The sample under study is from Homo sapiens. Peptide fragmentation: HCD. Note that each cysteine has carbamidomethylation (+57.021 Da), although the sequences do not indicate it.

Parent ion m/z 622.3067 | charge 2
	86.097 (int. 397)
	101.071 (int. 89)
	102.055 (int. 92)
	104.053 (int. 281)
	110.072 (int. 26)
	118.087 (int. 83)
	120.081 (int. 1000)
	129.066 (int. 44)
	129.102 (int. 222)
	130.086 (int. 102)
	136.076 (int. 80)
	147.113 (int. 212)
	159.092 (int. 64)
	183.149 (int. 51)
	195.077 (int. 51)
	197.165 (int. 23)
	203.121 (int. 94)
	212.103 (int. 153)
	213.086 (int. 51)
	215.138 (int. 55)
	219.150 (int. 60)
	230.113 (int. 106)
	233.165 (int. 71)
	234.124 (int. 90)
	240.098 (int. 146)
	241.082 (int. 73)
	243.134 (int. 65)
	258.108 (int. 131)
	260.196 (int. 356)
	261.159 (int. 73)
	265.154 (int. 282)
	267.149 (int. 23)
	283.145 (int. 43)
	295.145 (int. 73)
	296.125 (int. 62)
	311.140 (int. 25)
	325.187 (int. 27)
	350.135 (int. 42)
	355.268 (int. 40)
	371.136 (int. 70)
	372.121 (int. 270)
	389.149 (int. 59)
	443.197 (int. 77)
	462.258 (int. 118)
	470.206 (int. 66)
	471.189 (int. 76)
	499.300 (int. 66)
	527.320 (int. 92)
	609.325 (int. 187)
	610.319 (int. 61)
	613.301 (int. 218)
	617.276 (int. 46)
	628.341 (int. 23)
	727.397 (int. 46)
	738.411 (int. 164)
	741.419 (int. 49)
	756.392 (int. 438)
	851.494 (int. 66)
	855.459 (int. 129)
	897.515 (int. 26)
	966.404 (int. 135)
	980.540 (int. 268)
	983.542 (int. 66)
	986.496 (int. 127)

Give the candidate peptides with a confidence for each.
QEMVFFSDLK
Conf.: 0.99

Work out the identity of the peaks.
86.097 imm(L/I), 101.071 a(1)+, 102.055 imm(E), 104.053 imm(M), 120.081 imm(F), 129.102 y(1)-H2O+, 130.086 y(1)-NH3+, 147.113 y(1)+, 230.113 a(2)+, 240.098 b(2)-H2O+, 241.082 b(2)-NH3+, 258.108 b(2)+, 260.196 y(2)+, 267.149 int FF-CO, 295.145 int FF, 350.135 int FSD, 371.136 b(3)-H2O+, 372.121 b(3)-NH3+, 389.149 b(3)+, 462.258 y(4)+, 470.206 b(4)-H2O+, 471.189 b(4)-NH3+, 609.325 y(5)+, 613.301 p-H2O++, 617.276 b(5)-H2O+, 756.392 y(6)+, 855.459 y(7)+, 966.404 b(8)-H2O+, 986.496 y(8)+

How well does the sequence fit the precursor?
The theoretical value, m/z 622.3050, yields a relative error of +2.7 ppm.